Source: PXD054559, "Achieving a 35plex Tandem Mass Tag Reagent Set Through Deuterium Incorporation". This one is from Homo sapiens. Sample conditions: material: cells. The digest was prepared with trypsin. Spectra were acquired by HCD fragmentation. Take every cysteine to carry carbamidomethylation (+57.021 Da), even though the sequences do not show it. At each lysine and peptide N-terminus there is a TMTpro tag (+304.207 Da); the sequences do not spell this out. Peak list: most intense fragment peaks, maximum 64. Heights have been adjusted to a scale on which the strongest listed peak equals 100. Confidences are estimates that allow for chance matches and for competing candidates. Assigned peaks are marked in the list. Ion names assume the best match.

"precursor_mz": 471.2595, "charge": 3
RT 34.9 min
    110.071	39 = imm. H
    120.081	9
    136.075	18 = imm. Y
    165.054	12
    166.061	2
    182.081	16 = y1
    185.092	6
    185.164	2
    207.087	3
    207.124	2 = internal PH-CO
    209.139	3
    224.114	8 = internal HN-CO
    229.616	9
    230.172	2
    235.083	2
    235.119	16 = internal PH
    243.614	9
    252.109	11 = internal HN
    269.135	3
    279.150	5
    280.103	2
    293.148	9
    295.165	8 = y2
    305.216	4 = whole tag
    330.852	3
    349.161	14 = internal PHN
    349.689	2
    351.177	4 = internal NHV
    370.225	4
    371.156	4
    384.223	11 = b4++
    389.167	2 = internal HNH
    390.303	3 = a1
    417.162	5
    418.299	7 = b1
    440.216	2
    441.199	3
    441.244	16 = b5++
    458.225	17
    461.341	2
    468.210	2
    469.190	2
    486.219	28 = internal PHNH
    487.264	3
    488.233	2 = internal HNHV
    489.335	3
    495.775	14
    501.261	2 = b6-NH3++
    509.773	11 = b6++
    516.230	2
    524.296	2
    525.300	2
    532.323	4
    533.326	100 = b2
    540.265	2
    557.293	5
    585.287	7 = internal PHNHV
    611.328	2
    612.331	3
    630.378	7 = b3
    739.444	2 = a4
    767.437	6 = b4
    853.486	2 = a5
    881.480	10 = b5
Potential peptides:
1. LDPHNHVLY (0.99)
Molecular formula: C59[13C]7H99N15[15N]2O17 | Monoisotopic mass: 1410.7580 Da | Mass error: -1.0 ppm | Intensity explained: 68% | Organism: Homo sapiens | Measured neutral mass: 1410.757 Da | Termini: one end was not made by the enzyme | Stretches of unproven order: none